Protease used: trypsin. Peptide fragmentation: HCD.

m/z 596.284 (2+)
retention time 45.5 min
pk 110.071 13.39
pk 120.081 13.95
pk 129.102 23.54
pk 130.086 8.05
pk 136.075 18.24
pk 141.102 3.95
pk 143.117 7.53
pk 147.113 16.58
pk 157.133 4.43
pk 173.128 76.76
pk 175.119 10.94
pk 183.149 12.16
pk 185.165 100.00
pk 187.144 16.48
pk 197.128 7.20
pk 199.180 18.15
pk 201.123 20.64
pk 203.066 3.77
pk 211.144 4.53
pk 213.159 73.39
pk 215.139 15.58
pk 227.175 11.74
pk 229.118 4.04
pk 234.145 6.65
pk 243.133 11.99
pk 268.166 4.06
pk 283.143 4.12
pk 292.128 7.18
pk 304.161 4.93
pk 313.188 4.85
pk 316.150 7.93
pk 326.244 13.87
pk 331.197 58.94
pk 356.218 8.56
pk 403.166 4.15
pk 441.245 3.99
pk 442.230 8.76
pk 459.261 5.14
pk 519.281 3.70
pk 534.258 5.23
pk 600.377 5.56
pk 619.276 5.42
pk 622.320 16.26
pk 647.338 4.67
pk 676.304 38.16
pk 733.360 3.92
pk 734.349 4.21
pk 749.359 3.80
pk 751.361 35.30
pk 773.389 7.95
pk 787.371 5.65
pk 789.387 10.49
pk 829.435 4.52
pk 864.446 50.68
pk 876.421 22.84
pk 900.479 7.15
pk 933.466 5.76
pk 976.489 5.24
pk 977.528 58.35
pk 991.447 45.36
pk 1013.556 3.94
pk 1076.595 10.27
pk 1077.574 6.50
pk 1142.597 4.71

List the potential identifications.
#1 SLDSLGWEER	0.99

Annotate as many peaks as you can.
a2 at 173.128; y8 at 991.447; y5 at 676.304; y7 at 876.421; b2 at 201.123; y1 at 175.119; y6 at 789.387; b3 at 316.150; y2 at 304.161
Probable second peptide in the scan: IVILEYQPSK, charge 2, m/z 595.35; its peaks: y1 at 147.113; b2 at 213.159; y2 at 234.145; b3 at 326.244; y3 at 331.197; y5 at 622.320; y6 at 751.361; y7 at 864.446; y8 at 977.528; y9 at 1076.595